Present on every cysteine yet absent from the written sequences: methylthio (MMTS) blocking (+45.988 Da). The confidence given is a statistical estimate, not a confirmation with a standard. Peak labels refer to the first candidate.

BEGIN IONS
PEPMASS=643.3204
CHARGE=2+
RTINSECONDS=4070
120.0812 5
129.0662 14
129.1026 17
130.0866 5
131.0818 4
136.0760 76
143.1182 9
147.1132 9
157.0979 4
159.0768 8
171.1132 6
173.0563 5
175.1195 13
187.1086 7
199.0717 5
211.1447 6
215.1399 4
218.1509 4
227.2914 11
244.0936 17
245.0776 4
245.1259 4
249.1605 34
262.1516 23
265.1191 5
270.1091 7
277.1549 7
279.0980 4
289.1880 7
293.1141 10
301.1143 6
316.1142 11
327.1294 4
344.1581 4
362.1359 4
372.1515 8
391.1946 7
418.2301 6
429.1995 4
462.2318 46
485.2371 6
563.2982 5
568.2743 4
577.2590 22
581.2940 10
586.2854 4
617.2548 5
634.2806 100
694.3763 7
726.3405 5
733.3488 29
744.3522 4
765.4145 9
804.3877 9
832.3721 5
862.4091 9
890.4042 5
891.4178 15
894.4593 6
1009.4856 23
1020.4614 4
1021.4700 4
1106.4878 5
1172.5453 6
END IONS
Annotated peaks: 147.1132: y1 +K; 218.1509: y2 +A; 289.1880: y3 +A; 418.2301: y4 +E; 581.2940: y5 +Y; 694.3763: y6 +L; 765.4145: y7 +A; 894.4593: y8 +E; 1009.4856: y9 +D; 1172.5453: y10 +Y; 277.1549: b2 +LY; 129.1026: y1-H2O; 130.0866: y1-NH3; 249.1605: a2; 316.1142: internal DEA; 429.1995: internal DEAL; 136.0760: Y immonium
Peptide: LYDEALYEAAK 99%
Mods: none
Share of listed intensity explained: 33%
Backbone bonds with an ion: 10 of 10
Precursor neutral mass: 1284.626 Da

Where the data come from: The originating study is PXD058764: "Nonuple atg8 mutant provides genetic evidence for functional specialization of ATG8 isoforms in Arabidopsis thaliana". The sample originates from Arabidopsis thaliana. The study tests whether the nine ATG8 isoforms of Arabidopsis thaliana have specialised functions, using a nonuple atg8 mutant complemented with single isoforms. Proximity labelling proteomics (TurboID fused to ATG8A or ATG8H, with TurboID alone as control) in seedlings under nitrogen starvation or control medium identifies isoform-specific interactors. Sample conditions: strain: Col-0; material: seedlings, 7-day-old; extract: streptavidin pull-down of biotinylated proteins, on-bead trypsin digest. The protease used was trypsin. Instrument: Orbitrap Exploris 480, HCD.